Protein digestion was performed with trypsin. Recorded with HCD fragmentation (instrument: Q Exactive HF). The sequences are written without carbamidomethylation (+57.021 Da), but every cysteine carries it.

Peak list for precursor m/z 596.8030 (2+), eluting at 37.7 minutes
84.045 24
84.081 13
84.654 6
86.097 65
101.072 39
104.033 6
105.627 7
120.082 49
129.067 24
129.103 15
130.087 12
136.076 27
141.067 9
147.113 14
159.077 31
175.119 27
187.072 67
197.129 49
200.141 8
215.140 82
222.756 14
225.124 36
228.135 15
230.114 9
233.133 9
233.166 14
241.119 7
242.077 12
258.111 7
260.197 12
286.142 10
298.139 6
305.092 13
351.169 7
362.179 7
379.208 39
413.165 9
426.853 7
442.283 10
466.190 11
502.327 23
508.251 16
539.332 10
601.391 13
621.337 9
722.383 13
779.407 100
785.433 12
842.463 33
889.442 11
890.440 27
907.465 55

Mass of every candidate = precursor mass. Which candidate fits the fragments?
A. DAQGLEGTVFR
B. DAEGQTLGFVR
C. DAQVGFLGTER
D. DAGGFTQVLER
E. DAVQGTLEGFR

Option E. Matching b and y ions: 2 for A, 2 for B, 5 for C, 3 for D and 9 for E.

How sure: near certain
Fragment matches:
- 175.119: y1
- 379.208: y3
- 508.251: y4
- 621.337: y5
- 722.383: y6
- 779.407: y7
- 907.465: y8
- 187.072: b2
- 286.142: b3
- 362.179: y3-NH3
- 890.440: y8-NH3
- 159.077: a2
- 197.129: int TL-H2O
- 200.141: int VQ-CO
- 215.140: int TL
- 228.135: int VQ
- 84.045: immonium E-H2O
- 86.097: immonium L/I
- 101.072: immonium Q
- 120.082: immonium F